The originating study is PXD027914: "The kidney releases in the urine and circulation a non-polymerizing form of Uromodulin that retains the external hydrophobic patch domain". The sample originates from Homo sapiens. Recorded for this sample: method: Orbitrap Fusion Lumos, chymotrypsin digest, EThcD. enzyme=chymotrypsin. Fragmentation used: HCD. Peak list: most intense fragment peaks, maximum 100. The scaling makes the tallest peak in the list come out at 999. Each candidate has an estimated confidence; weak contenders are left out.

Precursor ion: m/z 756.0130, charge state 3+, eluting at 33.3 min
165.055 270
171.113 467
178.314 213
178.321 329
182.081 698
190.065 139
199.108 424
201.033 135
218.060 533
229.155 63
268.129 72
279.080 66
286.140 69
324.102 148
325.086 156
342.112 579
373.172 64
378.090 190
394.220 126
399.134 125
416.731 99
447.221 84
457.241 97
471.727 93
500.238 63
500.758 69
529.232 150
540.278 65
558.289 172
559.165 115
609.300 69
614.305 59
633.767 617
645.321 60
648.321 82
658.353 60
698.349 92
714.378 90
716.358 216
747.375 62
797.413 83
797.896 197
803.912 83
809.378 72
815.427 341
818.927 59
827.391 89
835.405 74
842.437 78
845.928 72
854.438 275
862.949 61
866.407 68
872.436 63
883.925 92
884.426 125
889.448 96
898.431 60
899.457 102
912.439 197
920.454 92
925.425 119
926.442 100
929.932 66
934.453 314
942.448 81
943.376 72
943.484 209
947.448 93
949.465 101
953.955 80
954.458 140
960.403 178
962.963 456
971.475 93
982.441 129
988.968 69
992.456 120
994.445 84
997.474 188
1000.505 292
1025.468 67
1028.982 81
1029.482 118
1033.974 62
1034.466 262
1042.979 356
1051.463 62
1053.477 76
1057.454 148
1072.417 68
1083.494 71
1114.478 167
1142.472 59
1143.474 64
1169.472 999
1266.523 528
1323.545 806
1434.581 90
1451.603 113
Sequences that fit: {"TPSSGKSAVQGPPERDLC(cam)GC(cam)Y": "firm"}
Formula: C93H148N28O34S2 | Calculated mass: 2265.0154 Da | Cleavages seen: 17 of 20 | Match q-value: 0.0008
What each peak is: y1 = 182.081; y2 = 342.112; y3 = 399.134; y4 = 559.165; y7 = 943.376; y8 = 1072.417; y9 = 1169.472; y10 = 1266.523; y10++ = 633.767; y11 = 1323.545; y12 = 1451.603; y19++ = 1034.466; b2 = 199.108; b3 = 286.140; b4 = 373.172; b6 = 558.289; b7 = 645.321; b8 = 716.358; b9 = 815.427; b10 = 943.484; b11 = 1000.505; b11++ = 500.758; b16++ = 797.896; b17++ = 854.438; b18++ = 934.453; b19++ = 962.963; b20++ = 1042.979; y2-H2O = 324.102; y12-NH3 = 1434.581; y18-NH3++ = 982.441; y19-H2O++ = 1025.468; b3-H2O = 268.129; b6-H2O = 540.278; b8-H2O = 698.349; b9-H2O = 797.413; b17-NH3++ = 845.928; b19-H2O++ = 953.955; b19-NH3++ = 954.458; b20-H2O++ = 1033.974; a2 = 171.113; int. C(cam)G-CO = 190.065; int. C(cam)G = 218.060; int. C(cam)GC(cam) = 378.090; int. PSSGK = 457.241